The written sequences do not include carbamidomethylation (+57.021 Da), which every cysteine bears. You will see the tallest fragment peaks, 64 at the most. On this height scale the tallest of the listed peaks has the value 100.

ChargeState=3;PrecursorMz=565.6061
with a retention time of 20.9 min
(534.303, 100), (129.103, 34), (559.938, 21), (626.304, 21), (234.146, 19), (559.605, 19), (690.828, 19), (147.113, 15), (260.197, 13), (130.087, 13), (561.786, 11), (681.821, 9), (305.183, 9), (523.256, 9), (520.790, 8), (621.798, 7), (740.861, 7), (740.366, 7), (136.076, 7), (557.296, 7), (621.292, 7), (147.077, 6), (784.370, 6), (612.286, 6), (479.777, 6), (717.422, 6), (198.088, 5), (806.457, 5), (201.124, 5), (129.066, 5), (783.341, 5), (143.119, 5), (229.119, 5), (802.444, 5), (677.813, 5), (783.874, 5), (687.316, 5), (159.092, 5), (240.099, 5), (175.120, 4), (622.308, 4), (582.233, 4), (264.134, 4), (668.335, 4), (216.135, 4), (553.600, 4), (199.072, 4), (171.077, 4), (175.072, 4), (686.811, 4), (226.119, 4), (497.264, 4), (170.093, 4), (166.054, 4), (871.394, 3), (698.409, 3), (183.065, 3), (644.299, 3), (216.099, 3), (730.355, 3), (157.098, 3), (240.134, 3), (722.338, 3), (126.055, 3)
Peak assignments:
mz,ion
147.113,y1 +K
234.146,y2 +S
305.183,y3 +A
523.256,y5 +SM
497.264,y10^2
561.786,y11^2 +E
626.304,y12^2 +E
690.828,y13^2 +E
740.366,y14^2 +V
783.874,y15^2 +S
216.099,b2 +QS
129.103,y1-H2O
130.087,y1-NH3
216.135,y2-H2O
681.821,y13-H2O^2
198.088,b2-H2O
199.072,b2-NH3
621.292,b12-H2O^2
686.811,b13-H2O^2
722.338,b14-H2O^2
559.605,p-H2O^3
559.938,p-H2O^3 M+1
621.798,b12-H2O^2 M+1
687.316,b13-H2O^2 M+1
740.861,y14^2 M+1
784.370,y15^2 M+1
Best hit: QSVEEERGSAVSMASK - confident
Mods: none
Chemical formula: C67H115N21O28S
Theoretical neutral mass: 1693.7941 Da
Bond coverage: 10 of 15
Neutral mass: 1693.796 Da

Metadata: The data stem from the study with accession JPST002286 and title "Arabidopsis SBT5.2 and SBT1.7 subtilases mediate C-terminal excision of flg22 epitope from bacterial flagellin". Experimental condition: organism: Arabidopsis thaliana; strain: Columbia; material: submerged culture medium; genotype: wild type; medium: B5 liquid medium with 1% sucrose; extract: Lys-C/trypsin digest. Cleaved with trypsin. Spectra from Q Exactive, fragmentation method HCD.